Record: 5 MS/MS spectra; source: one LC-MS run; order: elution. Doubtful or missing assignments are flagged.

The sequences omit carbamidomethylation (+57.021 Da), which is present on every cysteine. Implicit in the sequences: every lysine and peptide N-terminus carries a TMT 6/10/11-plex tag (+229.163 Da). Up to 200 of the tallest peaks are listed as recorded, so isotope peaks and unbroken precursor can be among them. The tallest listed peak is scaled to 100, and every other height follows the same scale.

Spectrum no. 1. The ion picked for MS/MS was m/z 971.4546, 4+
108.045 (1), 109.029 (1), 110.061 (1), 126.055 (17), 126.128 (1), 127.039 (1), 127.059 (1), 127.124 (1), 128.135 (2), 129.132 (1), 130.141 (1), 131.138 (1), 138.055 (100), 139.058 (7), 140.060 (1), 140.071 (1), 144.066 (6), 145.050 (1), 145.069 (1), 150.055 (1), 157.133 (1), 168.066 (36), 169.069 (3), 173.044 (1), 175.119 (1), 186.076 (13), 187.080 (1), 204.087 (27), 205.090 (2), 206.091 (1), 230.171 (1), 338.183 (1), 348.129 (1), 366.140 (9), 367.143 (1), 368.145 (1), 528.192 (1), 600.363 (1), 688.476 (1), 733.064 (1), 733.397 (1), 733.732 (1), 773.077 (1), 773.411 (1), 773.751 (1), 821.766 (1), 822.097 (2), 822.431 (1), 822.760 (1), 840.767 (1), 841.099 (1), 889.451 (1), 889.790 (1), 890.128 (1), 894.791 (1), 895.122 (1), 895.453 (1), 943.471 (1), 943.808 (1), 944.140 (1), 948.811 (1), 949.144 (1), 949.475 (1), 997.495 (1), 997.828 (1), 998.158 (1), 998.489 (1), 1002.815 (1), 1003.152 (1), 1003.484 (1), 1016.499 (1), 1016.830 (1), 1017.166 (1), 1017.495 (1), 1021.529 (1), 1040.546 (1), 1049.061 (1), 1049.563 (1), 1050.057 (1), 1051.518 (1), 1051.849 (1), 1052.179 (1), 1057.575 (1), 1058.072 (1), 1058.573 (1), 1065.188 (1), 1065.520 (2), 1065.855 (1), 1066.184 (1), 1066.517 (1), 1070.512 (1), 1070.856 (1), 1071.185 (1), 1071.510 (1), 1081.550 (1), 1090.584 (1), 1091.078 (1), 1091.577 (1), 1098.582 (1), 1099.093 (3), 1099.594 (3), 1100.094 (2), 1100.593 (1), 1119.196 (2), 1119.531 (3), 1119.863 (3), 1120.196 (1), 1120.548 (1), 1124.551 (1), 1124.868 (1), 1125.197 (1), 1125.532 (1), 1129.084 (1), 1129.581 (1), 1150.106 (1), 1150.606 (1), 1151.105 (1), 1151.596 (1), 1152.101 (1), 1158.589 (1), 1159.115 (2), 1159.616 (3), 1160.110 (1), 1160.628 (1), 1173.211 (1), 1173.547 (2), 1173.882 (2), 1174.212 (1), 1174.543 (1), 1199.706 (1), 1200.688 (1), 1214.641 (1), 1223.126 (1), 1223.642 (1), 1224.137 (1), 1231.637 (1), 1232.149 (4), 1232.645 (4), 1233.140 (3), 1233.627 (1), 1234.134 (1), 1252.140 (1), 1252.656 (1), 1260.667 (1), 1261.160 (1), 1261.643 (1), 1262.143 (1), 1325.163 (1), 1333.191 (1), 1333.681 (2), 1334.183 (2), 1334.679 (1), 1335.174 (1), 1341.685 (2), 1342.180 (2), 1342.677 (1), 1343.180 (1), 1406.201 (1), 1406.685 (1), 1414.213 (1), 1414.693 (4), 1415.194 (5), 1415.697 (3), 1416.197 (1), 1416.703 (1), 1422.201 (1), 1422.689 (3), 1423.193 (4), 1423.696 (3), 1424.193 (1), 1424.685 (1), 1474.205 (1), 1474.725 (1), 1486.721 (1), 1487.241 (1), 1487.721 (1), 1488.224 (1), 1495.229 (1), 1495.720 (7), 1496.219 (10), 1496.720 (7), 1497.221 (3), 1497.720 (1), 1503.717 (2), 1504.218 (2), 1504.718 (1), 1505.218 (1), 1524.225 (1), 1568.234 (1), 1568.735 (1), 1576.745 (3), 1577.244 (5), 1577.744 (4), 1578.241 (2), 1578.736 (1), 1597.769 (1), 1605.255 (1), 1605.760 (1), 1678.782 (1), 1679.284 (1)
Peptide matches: unassigned

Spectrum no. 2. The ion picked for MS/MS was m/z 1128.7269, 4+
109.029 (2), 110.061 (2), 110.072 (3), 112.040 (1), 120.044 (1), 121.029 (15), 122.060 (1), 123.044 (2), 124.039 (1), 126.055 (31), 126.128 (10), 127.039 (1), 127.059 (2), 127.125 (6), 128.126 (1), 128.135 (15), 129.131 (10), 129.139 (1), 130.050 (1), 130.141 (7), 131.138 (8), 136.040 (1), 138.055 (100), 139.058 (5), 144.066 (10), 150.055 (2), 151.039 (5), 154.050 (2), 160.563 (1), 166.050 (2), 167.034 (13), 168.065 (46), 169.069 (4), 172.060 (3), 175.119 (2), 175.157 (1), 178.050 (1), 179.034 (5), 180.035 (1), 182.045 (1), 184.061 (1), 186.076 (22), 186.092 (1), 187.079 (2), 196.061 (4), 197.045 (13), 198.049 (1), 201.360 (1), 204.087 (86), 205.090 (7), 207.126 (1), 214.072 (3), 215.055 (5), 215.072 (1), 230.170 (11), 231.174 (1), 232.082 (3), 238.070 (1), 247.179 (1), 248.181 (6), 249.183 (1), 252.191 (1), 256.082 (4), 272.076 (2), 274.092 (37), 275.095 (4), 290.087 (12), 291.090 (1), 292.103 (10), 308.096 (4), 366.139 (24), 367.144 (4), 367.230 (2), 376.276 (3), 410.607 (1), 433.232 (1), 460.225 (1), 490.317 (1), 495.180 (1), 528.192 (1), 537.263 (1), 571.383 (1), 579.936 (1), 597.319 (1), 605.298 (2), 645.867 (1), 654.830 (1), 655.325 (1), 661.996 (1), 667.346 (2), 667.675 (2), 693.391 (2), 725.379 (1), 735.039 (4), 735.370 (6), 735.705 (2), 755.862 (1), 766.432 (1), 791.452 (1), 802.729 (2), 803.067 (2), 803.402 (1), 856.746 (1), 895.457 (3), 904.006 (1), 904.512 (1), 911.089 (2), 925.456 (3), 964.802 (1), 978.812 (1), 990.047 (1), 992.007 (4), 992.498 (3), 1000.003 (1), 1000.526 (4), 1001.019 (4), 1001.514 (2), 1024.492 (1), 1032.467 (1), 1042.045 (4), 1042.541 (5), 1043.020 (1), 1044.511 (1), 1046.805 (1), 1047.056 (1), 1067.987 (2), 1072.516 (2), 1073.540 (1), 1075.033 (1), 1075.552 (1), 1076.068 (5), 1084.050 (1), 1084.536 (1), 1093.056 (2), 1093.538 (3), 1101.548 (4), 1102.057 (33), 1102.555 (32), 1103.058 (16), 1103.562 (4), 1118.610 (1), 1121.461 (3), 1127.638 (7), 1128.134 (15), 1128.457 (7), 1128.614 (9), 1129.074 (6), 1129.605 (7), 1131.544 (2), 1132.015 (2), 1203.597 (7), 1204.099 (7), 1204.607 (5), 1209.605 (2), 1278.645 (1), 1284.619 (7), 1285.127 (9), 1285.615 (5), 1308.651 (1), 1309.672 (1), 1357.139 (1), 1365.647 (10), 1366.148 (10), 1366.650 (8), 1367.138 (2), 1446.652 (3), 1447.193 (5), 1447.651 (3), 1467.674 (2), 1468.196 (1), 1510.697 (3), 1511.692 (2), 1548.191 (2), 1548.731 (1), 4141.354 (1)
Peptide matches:
* HTEQAEFHVSDN(+2511.86)K | fairly confident
Fragment ions:
- ox HexNAc fragment, 138.055
- ox HexNAc, 204.087
- ox HexNAc-2H2O, 168.065
- ox NeuAc-H2O, 274.092
- Y1(2+), 1102.057
- Y1(2+) M+1, 1102.555
- ox HexHexNAc, 366.139
- ox HexNAc-H2O, 186.076
- Y1(2+) M+2, 1103.058
- tag reporter, 128.135
- ox NeuGc-H2O, 290.087
- intact tag, 230.170
- Y4(2+) M+1, 1366.148
- ox NeuAc, 292.103
- tag reporter, 126.128
- Y4(2+), 1365.647
- tag reporter, 129.131
- ox HexNAc fragment, 144.066
- Y3(2+) M+1, 1285.127
- tag reporter, 131.138
- Y4(2+) M+2, 1366.650
- tag reporter, 130.141
- ox HexNAc M+1, 205.090
- Y3(2+), 1284.619
- Y2(2+) M+1, 1204.099
- Y2(2+), 1203.597
- Y1(3+) M+1, 735.370
- tag reporter, 127.125
- ox HexNAc fragment M+1, 139.058
- Y2(2+) M+2, 1204.607
- Y1(3+), 735.039
- Y0(2+) M+1, 1001.019
- ox NeuAc-H2O M+1, 275.095
- Y0(2+), 1000.526
- ox NeuGc, 308.096
- Y1(2+) M+3, 1103.562
- ox HexHexNAc M+1, 367.144
- ox HexNAc-2H2O M+1, 169.069
- b6, 925.456
- y1, 376.276
- Y5(2+), 1446.652
- imm H, 110.072
- b11, 1510.697
- b8(2+), 605.298
- Y2(3+) M+1, 803.067
- b7, 1072.516
- b11 M+1, 1511.692
- Y0(2+) M+2, 1001.514
- Y1(3+) M+2, 735.705
- Y2(3+), 802.729
- b1, 367.230
- Y0(3+), 667.346
- ox HexNAc-H2O M+1, 187.079
- Y0(3+) M+1, 667.675
- b9(2+), 654.830
- b3, 597.319
- Y2(3+) M+2, 803.402
- Y3(3+), 856.746
- b11(2+), 755.862
- b9, 1308.651
- y5, 791.452
- ox NeuGc-H2O M+1, 291.090
- intact tag M+1, 231.174
- tag reporter, 129.139
- tag reporter, 128.126

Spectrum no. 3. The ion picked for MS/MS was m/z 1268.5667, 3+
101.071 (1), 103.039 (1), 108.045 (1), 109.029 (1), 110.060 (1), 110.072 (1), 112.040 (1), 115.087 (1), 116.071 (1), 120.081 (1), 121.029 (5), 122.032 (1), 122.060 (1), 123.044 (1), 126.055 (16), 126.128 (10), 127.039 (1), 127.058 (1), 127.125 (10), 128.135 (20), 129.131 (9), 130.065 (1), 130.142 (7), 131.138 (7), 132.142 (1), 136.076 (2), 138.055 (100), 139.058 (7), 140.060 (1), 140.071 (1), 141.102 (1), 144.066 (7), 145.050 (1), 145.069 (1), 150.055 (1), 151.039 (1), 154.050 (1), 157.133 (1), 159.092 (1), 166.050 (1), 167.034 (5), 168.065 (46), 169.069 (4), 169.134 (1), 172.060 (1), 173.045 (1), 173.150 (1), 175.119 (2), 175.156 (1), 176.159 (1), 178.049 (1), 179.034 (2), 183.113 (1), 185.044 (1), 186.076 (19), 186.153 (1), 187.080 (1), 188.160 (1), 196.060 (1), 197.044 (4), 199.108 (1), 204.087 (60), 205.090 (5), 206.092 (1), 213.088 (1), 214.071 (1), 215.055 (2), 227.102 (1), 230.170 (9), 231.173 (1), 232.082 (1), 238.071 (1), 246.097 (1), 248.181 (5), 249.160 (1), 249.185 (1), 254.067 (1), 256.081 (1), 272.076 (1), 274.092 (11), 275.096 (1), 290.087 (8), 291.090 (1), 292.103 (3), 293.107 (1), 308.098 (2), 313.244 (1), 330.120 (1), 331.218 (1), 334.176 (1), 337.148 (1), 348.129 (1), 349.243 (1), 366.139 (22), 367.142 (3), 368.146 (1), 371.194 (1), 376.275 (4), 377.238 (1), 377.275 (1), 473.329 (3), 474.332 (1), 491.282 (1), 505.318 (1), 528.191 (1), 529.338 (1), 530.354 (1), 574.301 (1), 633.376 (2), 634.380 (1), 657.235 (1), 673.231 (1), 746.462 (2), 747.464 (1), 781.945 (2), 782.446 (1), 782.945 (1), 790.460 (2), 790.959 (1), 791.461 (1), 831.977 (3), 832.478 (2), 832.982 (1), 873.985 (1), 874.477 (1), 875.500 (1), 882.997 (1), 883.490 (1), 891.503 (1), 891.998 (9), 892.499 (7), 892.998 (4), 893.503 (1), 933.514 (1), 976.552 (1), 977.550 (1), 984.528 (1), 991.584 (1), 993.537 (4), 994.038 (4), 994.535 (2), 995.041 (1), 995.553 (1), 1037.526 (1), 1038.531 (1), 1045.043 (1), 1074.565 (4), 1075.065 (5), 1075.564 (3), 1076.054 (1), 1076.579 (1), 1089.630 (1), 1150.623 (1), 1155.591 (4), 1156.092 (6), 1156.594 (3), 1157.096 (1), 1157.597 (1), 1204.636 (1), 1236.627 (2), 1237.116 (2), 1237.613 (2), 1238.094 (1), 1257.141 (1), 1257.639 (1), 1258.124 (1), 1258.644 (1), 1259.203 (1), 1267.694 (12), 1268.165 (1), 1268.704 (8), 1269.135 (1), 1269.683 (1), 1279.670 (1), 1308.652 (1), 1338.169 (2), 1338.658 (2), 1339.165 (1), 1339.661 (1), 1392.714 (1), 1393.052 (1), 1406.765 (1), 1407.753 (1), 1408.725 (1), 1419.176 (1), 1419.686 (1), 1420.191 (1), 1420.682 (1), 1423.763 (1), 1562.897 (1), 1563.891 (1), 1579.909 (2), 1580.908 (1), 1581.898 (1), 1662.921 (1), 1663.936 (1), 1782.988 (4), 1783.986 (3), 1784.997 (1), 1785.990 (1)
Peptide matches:
* FNLTEIQEK carrying about 2223 Da of N-glycan of unsettled composition, taking the precursor as the M+1 isotope peak | fairly confident
Fragment ions:
- ox HexNAc fragment, 138.055
- ox HexNAc, 204.087
- ox HexNAc-2H2O, 168.065
- ox HexHexNAc, 366.139
- tag reporter, 128.135
- ox HexNAc-H2O, 186.076
- tag reporter, 126.128
- tag reporter, 127.125
- Y1(2+), 891.998
- tag reporter, 129.131
- intact tag, 230.170
- Y1(2+) M+1, 892.499
- tag reporter, 130.142
- ox HexNAc fragment M+1, 139.058
- tag reporter, 131.138
- ox HexNAc fragment, 144.066
- Y4(2+) M+1, 1156.092
- ox HexNAc M+1, 205.090
- Y3(2+) M+1, 1075.065
- Y2(2+) M+1, 994.038
- Y2(2+), 993.537
- Y4(2+), 1155.591
- ox HexNAc-2H2O M+1, 169.069
- Y3(2+), 1074.565
- y1, 376.275
- Y1, 1782.988
- Y1(2+) M+2, 892.998
- ox HexHexNAc M+1, 367.142
- Y1 M+1, 1783.986
- Y4(2+) M+2, 1156.594
- Y3(2+) M+2, 1075.564
- Y0, 1579.909
- y3, 633.376
- Y2(2+) M+2, 994.535
- Y0(2+), 790.460
- y4, 746.462
- ox HexNAc-H2O M+1, 187.080
- Y4(2+) M+3, 1157.096
- Y1(2+) M+3, 893.503
- y2, 505.318
- Y1 M+2, 1784.997
- y6, 976.552
- Y0 M+1, 1580.908
- Y0(2+) M+1, 790.959
- intact tag M+1, 231.173
- y1 M+1, 377.275
- imm Q, 101.071
- Y2(2+) M+3, 995.041
- ox HexNAc M+2, 206.092
- ox HexHexNAc M+2, 368.146
- Y1 M+3, 1785.990
- Y0 M+2, 1581.898
- ox HexNAc fragment M+2, 140.060
- y4 M+1, 747.464
- y3 M+1, 634.380
- ox HexNAc fragment M+1, 145.069
- y6 M+1, 977.550
- Y0(2+) M+2, 791.461
- internal-EIQ, 371.194
- tag reporter M+1, 132.142

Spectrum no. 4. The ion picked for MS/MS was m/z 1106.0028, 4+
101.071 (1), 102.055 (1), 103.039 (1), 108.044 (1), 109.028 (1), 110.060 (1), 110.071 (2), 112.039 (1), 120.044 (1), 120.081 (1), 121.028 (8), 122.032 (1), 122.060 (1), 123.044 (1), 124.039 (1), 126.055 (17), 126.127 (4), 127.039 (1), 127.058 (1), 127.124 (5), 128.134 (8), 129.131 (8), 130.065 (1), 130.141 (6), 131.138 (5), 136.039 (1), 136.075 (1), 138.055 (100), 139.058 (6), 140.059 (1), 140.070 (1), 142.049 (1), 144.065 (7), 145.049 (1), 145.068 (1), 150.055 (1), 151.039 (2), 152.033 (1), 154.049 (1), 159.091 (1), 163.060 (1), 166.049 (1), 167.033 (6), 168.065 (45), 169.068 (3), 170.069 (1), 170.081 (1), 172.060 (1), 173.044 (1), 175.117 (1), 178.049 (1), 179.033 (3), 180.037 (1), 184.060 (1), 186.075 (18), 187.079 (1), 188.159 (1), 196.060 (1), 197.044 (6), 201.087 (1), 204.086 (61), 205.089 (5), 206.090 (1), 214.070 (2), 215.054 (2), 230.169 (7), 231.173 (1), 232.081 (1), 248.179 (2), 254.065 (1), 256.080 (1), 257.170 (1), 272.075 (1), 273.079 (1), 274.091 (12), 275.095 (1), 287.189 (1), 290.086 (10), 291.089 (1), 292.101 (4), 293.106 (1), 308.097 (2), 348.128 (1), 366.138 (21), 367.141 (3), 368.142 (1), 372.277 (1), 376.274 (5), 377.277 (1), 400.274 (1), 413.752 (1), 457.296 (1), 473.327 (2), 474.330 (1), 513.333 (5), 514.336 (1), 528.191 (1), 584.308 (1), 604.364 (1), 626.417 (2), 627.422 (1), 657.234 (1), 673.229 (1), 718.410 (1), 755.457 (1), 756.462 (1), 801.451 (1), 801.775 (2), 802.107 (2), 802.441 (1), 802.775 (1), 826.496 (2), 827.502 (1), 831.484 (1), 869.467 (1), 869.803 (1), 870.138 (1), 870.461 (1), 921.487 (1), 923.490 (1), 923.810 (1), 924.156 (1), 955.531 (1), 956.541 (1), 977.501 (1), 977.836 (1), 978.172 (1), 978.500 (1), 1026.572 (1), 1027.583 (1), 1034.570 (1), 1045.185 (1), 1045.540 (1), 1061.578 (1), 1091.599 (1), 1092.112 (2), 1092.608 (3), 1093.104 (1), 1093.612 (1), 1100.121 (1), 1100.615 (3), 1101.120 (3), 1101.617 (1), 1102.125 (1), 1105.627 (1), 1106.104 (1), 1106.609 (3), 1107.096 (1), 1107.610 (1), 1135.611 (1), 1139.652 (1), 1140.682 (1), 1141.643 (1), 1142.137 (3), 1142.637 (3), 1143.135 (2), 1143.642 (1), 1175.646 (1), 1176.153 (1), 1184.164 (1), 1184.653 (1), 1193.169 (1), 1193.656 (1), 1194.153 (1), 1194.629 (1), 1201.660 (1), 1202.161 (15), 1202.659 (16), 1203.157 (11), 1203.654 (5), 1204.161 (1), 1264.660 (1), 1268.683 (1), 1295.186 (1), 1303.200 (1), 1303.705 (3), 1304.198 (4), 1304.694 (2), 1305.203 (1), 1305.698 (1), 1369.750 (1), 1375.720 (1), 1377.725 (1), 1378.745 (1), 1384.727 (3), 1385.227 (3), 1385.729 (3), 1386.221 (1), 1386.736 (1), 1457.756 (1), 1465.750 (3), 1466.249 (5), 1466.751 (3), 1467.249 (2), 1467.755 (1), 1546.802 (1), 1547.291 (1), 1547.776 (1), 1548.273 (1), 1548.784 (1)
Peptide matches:
* GLGFN(+2220.77)LTELAEAEIHK | fairly confident
Protein: Alpha-1-antiproteinase (SERPINA1, P34955)
Position in protein: 101-116
Fragment ions:
- ox HexNAc fragment, 138.055
- ox HexNAc, 204.086
- ox HexNAc-2H2O, 168.065
- ox HexHexNAc, 366.138
- ox HexNAc-H2O, 186.075
- Y1(2+) M+1, 1202.659
- Y1(2+), 1202.161
- ox NeuAc-H2O, 274.091
- Y1(2+) M+2, 1203.157
- ox NeuGc-H2O, 290.086
- tag reporter, 128.134
- tag reporter, 129.131
- ox HexNAc fragment, 144.065
- intact tag, 230.169
- ox HexNAc fragment M+1, 139.058
- tag reporter, 130.141
- y1, 376.274
- ox HexNAc M+1, 205.089
- y2, 513.333
- tag reporter, 131.138
- Y4(2+) M+1, 1466.249
- Y1(2+) M+3, 1203.654
- tag reporter, 127.124
- tag reporter, 126.127
- Y2(2+) M+1, 1304.198
- ox NeuAc, 292.101
- Y3(2+) M+1, 1385.227
- Y4(2+), 1465.750
- ox HexNAc-2H2O M+1, 169.068
- Y3(2+), 1384.727
- Y2(2+), 1303.705
- Y0(2+), 1100.615
- ox HexHexNAc M+1, 367.141
- Y4(2+) M+2, 1466.751
- Y0(2+) M+1, 1101.120
- Y3(2+) M+2, 1385.729
- Y2(2+) M+2, 1304.694
- Y1(3+) M+1, 802.107
- y3, 626.417
- Y4(2+) M+3, 1467.249
- ox NeuGc, 308.097
- Y1(3+), 801.775
- imm H, 110.071
- y5, 826.496
- Y1(3+) M+2, 802.441
- imm F, 120.081
- Y0(2+) M+2, 1101.617
- ox HexNAc-H2O M+1, 187.079
- ox NeuAc-H2O M+1, 275.095
- Y2(2+) M+3, 1305.203
- y2 M+1, 514.336
- y7, 1026.572
- Y3(2+) M+3, 1386.221
- y6, 955.531
- ox NeuGc-H2O M+1, 291.089
- y1 M+1, 377.277
- ox HexNAc M+2, 206.090
- Y1(3+) M+3, 802.775
- Y0(2+) M+3, 1102.125
- y5 M+1, 827.502
- ox HexHexNAc M+2, 368.142
- y7 M+1, 1027.583
- y3 M+1, 627.422
- y6 M+1, 956.541
- intact tag M+1, 231.173
- ox NeuAc M+1, 293.106
- imm E, 102.055
- ox HexNAc fragment M+1, 145.068
- internal-AE, 201.087
- ox HexNAc fragment M+2, 140.059

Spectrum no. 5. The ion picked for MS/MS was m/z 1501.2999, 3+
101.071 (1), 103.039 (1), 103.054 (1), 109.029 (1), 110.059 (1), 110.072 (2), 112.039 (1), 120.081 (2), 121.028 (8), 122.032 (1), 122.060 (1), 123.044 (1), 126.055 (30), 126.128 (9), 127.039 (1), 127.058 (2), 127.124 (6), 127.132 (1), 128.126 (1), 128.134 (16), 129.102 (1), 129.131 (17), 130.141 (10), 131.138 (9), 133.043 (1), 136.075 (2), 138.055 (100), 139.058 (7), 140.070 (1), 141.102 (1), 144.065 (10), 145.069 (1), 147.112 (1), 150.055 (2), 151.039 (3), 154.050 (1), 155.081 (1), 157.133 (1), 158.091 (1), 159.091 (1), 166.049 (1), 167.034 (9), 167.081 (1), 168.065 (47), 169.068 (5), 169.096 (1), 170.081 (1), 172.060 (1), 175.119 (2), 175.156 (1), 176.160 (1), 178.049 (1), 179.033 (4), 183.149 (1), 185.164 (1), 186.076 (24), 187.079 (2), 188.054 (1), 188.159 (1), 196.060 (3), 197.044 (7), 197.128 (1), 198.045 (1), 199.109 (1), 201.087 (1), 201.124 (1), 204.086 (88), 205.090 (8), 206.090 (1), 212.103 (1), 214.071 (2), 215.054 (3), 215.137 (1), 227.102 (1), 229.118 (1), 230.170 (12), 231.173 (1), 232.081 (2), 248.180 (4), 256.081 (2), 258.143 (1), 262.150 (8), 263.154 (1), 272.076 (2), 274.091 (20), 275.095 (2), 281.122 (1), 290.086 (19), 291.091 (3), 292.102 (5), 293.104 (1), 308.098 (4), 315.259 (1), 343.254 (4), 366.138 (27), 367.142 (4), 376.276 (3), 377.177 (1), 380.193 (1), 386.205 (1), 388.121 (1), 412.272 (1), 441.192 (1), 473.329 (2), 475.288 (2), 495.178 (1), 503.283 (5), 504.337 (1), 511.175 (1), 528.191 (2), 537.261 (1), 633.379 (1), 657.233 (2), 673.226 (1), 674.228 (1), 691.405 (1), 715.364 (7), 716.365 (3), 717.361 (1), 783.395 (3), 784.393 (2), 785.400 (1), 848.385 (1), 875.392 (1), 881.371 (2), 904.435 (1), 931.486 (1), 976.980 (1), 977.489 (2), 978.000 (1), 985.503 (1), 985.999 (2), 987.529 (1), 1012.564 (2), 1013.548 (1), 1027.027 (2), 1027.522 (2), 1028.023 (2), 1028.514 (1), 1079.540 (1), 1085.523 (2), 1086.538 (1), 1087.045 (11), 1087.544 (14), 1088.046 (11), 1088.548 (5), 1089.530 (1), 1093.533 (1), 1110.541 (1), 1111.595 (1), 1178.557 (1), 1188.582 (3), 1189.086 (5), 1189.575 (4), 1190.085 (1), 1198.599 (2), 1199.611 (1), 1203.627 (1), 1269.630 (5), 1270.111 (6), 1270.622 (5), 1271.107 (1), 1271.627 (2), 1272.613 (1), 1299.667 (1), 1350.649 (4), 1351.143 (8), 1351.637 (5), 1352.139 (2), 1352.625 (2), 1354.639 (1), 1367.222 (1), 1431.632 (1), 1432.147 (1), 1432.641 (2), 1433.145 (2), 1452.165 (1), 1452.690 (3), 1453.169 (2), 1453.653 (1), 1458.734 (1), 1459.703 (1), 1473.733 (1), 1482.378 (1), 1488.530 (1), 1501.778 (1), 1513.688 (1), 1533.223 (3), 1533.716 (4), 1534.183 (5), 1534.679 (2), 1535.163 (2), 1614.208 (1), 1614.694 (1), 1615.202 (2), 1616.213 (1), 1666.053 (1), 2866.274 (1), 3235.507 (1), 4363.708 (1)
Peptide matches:
* LCPDCPLLAPLNDSR, glycosylated (about 2530 Da of glycan, composition uncertain), taking the precursor as the M+2 isotope peak | fairly confident
Fragment ions:
- ox HexNAc fragment, 138.055
- ox HexNAc, 204.086
- ox HexNAc-2H2O, 168.065
- ox HexHexNAc, 366.138
- ox HexNAc-H2O, 186.076
- ox NeuAc-H2O, 274.091
- tag reporter, 129.131
- tag reporter, 128.134
- Y1(2+) M+1, 1087.544
- intact tag, 230.170
- Y1(2+) M+2, 1088.046
- Y1(2+), 1087.045
- ox HexNAc fragment, 144.065
- tag reporter, 130.141
- tag reporter, 131.138
- tag reporter, 126.128
- ox HexNAc M+1, 205.090
- Y4(2+) M+1, 1351.143
- y2, 262.150
- b4, 715.364
- ox HexNAc fragment M+1, 139.058
- tag reporter, 127.124
- Y4(2+) M+2, 1351.637
- b2, 503.283
- Y1(2+) M+3, 1088.548
- ox NeuAc, 292.102
- b9, 1269.630
- Y2(2+) M+1, 1189.086
- ox HexNAc-2H2O M+1, 169.068
- ox HexHexNAc M+1, 367.142
- Y4(2+), 1350.649
- b1, 343.254
- Y2(2+), 1188.582
- b4 M+1, 716.365
- Y4(2+) M+3, 1352.139
- ox NeuAc-H2O M+1, 275.095
- b8, 1198.599
- Y0(2+) M+1, 985.999
- ox HexNAc-H2O M+1, 187.079
- ox HexHexNAcNeuAc, 657.233
- b7, 1085.523
- a2, 475.288
- ox Hex2HexNAc, 528.191
- y1, 175.119
- a1, 315.259
- b8 M+1, 1199.611
- Y0(2+), 985.503
- b5, 875.392
- y2 M+1, 263.154
- internal-AP-CO, 141.102
- intact tag M+1, 231.173
- tag reporter, 128.126
- ox HexNAc fragment M+1, 145.069
- tag reporter, 127.132
- ox NeuAc M+1, 293.104
- internal-AP, 169.096
- imm C(cam), 133.043

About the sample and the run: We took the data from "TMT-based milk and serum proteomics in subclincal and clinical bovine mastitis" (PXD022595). Source species: Bos taurus. Naturally occurring bovine mastitis was studied by quantifying milk and serum proteome changes in healthy cows, cows with subclinical mastitis and cows with clinical mastitis. Samples from individual cows were TMT sixplex labelled together with a pooled internal standard and analysed by shotgun LC-MS/MS; these runs are the serum sets. Sample conditions: material: serum. Proteolysis was carried out with trypsin. Run on Q Exactive.